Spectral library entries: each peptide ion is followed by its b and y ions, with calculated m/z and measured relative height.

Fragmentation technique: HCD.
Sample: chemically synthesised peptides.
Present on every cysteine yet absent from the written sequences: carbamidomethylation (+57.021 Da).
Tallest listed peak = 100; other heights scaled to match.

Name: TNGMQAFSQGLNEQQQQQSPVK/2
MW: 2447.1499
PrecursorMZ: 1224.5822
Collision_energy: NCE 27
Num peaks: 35
147.113 10 y1
216.098 5 b2
246.181 2 y2
273.119 21 b3
343.234 59 y3
404.160 9 b4
430.266 49 y4
532.218 13 b5
558.325 24 y5
603.255 26 b6
686.383 29 y6
750.324 19 b7
814.442 31 y7
837.356 11 b8
849.924 3 y15++
942.500 32 y8
965.415 12 b9
1022.436 8 b10
1023.006 9 y18++
1070.559 32 y9
1117.037 9 y20++
1135.520 8 b11
1199.601 33 y10
1249.563 3 b12
1313.644 65 y11
1378.606 8 b13
1426.729 14 y12
1483.750 100 y13
1506.664 5 b14
1611.808 27 y14
1634.723 4 b15
1698.841 72 y15
1845.909 30 y16
1890.840 3 b17
1916.946 20 y17

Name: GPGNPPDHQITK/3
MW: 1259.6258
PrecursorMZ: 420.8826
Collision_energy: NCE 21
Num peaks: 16
147.113 3 y1
155.081 10 b2
212.103 4 b3
248.160 2 y2
313.685 3 y5++
326.146 15 b4
419.725 4 y7++
468.251 100 y8++
489.303 1 y4
525.272 5 y9++
553.783 48 y10++
557.767 1 b11++
602.309 2 y11++
626.362 2 y5
838.442 5 y7
935.495 3 y8

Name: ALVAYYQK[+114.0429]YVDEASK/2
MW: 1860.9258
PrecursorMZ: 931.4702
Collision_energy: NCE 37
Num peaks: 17
147.113 11 y1
185.128 100 b2
234.145 32 y2
284.197 85 b3
305.182 21 y3
355.234 29 b4
434.225 24 y4
518.297 5 b5
549.251 37 y5
648.320 29 y6
672.825 2 y10++
811.383 44 y7
1053.521 27 y8
1181.580 7 y9
1344.643 16 y10
1507.706 5 y11
1578.743 4 y12

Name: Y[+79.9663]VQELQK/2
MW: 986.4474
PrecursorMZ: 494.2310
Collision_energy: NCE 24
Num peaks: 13
147.113 23 y1
275.171 12 y2
323.182 4 y5++
343.105 26 b2
372.716 2 y6++
388.255 14 y3
471.164 12 b3
517.298 43 y4
600.207 14 b4
645.357 100 y5
713.291 8 b5
744.425 8 y6
841.349 5 b6

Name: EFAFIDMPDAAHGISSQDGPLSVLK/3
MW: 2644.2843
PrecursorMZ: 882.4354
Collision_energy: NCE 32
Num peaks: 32
147.113 20 y1
260.197 36 y2
277.118 86 b2
348.155 89 b3
359.265 14 y3
446.297 29 y4
495.224 20 b4
608.308 5 b5
656.434 7 y6
713.456 75 y7
719.388 41 y14++
723.335 3 b6
754.907 12 y15++
790.426 17 y16++
828.483 15 y8
847.939 5 y17++
896.465 100 y18++
909.412 8 b17++
956.541 4 y9
961.986 55 y19++
1019.499 77 y20++
1043.573 13 y10
1076.041 44 y21++
1130.605 43 y11
1149.575 23 y22++
1185.094 14 y23++
1243.689 10 y12
1300.711 53 y13
1437.770 26 y14
1508.807 11 y15
1579.844 4 y16
1791.924 6 y18

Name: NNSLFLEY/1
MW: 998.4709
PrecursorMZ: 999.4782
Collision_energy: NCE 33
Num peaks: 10
182.081 6 y1
229.093 73 b2
311.124 9 y2
316.125 100 b3
424.208 3 y3
429.209 56 b4
571.276 2 y4
576.278 30 b5
689.362 9 b6
818.404 4 b7

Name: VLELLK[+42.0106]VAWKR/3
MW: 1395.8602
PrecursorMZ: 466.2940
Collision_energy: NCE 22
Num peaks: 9
213.160 15 b2
342.202 3 b3
415.256 3 y6++
471.798 9 y7++
528.340 16 y8++
560.330 1 y4
592.861 100 y9++
649.403 27 y10++
659.399 2 y5

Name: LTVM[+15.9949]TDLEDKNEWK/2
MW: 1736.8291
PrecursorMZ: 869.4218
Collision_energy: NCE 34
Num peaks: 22
147.113 64 y1
215.139 86 b2
314.207 16 b3
333.192 100 y2
461.243 13 b4
462.235 22 y3
531.267 14 y8++
576.278 60 y4
588.780 5 y9++
639.304 8 y10++
677.317 4 b6
704.373 84 y5
712.822 21 y11++
762.356 20 y12++
812.880 8 y13++
819.400 63 y6
948.442 59 y7
1061.526 65 y8
1176.553 54 y9
1277.601 92 y10
1405.651 5 b12
1424.636 14 y11

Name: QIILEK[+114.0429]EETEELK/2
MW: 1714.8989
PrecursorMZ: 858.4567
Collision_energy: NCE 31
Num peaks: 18
147.113 29 y1
242.150 100 b2
260.197 36 y2
355.234 49 b3
389.239 14 y3
468.318 8 b4
518.282 18 y4
560.280 14 y8++
619.330 40 y5
624.801 11 y9++
681.343 45 y10++
737.885 29 y11++
748.372 39 y6
877.415 77 y7
1119.553 90 y8
1248.595 87 y9
1361.679 98 y10
1474.764 70 y11

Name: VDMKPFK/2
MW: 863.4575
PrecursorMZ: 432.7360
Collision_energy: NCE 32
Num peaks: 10
147.113 15 y1
215.103 16 b2
294.181 10 y2
325.688 11 y5++
383.202 12 y6++
391.234 100 y3
519.329 15 y4
650.369 26 y5
718.359 1 b6
765.396 55 y6

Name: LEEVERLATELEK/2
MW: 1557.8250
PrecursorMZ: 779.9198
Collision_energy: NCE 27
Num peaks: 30
147.113 71 y1
243.134 36 b2
276.155 60 y2
372.177 19 b3
389.239 55 y3
470.759 4 b8++
471.245 4 b4
518.282 17 y4
521.282 8 b9++
585.804 29 b10++
594.335 28 y10++
600.288 3 b5
619.330 25 y5
642.346 10 b11++
658.856 77 y11++
690.367 12 y6
706.867 12 b12++
723.378 19 y12++
756.389 10 b6
803.451 11 y7
869.473 12 b7
940.510 30 b8
959.552 15 y8
1041.557 27 b9
1088.595 11 y9
1170.600 100 b10
1187.663 6 y10
1283.684 70 b11
1316.706 9 y11
1412.727 99 b12

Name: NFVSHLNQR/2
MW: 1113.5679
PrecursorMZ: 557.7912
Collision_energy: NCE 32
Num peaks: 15
175.119 12 y1
262.119 40 b2
303.178 4 y2
334.185 13 y5++
361.187 20 b3
377.701 21 y6++
417.220 11 y3
427.236 19 y7++
500.770 14 y8++
530.305 21 y4
585.278 3 b5
667.363 25 y5
698.362 3 b6
754.395 100 y6
853.464 49 y7

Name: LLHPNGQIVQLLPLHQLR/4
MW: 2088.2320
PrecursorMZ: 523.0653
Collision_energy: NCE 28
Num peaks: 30
175.119 4 y1
227.175 5 b2
277.164 5 y4++
288.203 2 y2
316.679 4 b6++
364.234 13 b3
373.233 4 y9+++
380.709 23 b7++
382.232 71 y6++
406.256 7 y10+++
416.262 7 y3
437.251 14 b8++
438.774 32 y7++
486.785 4 b9++
495.316 25 y8++
553.320 14 y4
559.346 41 y9++
575.330 1 b5
607.356 2 b11++
608.880 46 y10++
632.352 5 b6
665.422 10 y11++
666.405 8 y5
760.410 89 b7
763.457 100 y6
873.494 67 b8
876.541 18 y7
972.562 10 b9
989.625 10 y8
1100.621 4 b10

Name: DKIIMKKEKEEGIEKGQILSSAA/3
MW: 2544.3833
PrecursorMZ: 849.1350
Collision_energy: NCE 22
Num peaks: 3
335.156 33 y4
1106.125 100 b19++
1149.641 33 b20++